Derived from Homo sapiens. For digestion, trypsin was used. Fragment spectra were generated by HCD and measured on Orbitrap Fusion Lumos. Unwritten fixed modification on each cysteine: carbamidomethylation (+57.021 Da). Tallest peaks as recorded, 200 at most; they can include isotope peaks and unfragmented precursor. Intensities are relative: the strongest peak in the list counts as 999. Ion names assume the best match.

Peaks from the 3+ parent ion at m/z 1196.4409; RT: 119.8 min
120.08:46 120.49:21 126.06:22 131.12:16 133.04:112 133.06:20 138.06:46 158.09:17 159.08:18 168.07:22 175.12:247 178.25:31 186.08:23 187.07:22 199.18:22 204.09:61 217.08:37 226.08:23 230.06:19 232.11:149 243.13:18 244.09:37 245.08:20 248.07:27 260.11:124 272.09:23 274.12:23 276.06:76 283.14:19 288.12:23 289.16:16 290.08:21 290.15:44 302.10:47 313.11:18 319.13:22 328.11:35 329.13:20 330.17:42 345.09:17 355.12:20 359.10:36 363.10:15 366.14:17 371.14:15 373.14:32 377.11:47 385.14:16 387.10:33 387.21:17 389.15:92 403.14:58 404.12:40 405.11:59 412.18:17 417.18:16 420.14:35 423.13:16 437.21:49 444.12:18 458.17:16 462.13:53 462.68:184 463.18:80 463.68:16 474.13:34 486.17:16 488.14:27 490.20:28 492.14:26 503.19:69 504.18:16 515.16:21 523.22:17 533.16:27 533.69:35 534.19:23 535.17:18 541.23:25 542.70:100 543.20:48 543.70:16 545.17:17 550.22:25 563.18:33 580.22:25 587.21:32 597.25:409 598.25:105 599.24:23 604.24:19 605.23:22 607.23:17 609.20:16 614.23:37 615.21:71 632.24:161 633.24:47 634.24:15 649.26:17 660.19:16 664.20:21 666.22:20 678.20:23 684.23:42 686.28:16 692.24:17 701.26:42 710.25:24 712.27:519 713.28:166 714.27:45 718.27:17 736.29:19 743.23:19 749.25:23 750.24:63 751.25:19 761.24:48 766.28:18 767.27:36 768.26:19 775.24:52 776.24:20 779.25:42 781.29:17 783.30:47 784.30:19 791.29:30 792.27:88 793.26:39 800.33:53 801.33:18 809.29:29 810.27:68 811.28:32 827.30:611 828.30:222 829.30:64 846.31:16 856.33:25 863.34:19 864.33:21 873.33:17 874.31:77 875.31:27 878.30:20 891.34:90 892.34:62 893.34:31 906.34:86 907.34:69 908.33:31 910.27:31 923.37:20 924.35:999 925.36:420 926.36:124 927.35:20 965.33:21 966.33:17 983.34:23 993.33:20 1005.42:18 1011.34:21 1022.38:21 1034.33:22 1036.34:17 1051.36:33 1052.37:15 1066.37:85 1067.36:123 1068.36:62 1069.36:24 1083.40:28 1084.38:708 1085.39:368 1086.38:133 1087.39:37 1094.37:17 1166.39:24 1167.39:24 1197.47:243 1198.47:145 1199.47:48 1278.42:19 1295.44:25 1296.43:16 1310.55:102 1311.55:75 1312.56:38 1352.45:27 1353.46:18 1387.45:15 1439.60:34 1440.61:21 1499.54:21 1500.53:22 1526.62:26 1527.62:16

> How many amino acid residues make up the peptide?
Its length is 29 residues.

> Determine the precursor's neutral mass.
By the relation M = (m/z − 1.00728) × 3, M is 3586.301 Da.

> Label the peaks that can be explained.
924.35: y7
1084.38: y8
827.30: y6
712.27: y5
925.36: y7 13C
597.25: y4
1085.39: y8 13C
175.12: y1
828.30: y6 13C
462.68: y7^2+
713.28: y5 13C
632.24: b5
232.11: a2
1086.38: y8 13C2
926.36: y7 13C2
260.11: b2
1067.36: y8-NH3
133.04: a1
598.25: y4 13C
1310.55: y10
542.70: y8^2+
389.15: b3
891.34: b7
792.27: b6
906.34: y7-H2O
1066.37: y8-H2O
463.18: y7^2+ 13C
874.31: b7-NH3
276.06: int CD
1311.55: y10 13C
615.21: b5-NH3
503.19: b4
810.27: y6-NH3
829.30: y6 13C2
750.24: int PN[Deamidated]DCFD
892.34: b7 13C
1068.36: y8-NH3 13C
405.11: int CDE
403.14: int TGED
462.13: int CDEG
775.24: b6-NH3
437.21: y3
543.20: y8^2+ 13C
377.11: int CSE
302.10: int DEG
633.24: b5 13C
120.08: immonium F
714.27: y5 13C2
290.15: y2
330.17: int SEL
404.12: int NEC
793.26: b6 13C
1312.56: y10 13C2
244.09: int EN
217.08: int SE
614.23: b5-H2O
1087.39: y8 13C3
359.10: int CSE-H2O
533.69: y8-H2O^2+
420.14: int CVC
328.11: int PN[Deamidated]D
1439.60: y11
387.10: int CDE-H2O
1051.36: b8
373.14: int ENE
811.28: y6-NH3 13C
893.34: b7 13C2
809.29: y6-H2O
490.20: int CSEL
1352.45: b11
488.14: int CPN[Deamidated]D
875.31: b7-NH3 13C
248.07: int CS
533.16: int ENEC
1526.62: y12
492.14: int EDCS
580.22: y4-NH3
1295.44: b10
1069.36: y8-NH3 13C2
1167.39: b9 13C
1166.39: b9
226.08: int EN-H2O
288.12: int TGE
274.12: int IC
534.19: y8-H2O^2+ 13C
599.24: y9^2+
1500.53: b12 13C
1034.33: b8-NH3
187.07: int EG
1499.54: b12
1440.61: y11 13C
290.08: int EC
355.12: int ENE-H2O
776.24: b6-NH3 13C
927.35: y7 13C3
245.08: int DE
230.06: int CS-H2O
751.25: int PN[Deamidated]DCFD 13C
1278.42: b10-NH3
863.34: a7
604.24: a5
535.17: int CVCD
1353.46: b11 13C
159.08: int TG
243.13: int EL
158.09: y1-NH3
387.21: int LIC
345.09: int DCS-H2O
873.33: b7-H2O
486.17: b4-NH3
504.18: int VCDE
423.13: int DCF
543.70: y8^2+ 13C2
1527.62: y12 13C
1296.43: b10 13C
463.68: y7^2+ 13C2
371.14: b3-H2O
1052.37: b8 13C
363.10: int DCS

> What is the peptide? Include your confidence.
{"CVENECVCDEGFTGEDCSELICPN[Deamidated]DCFDR": 0.99}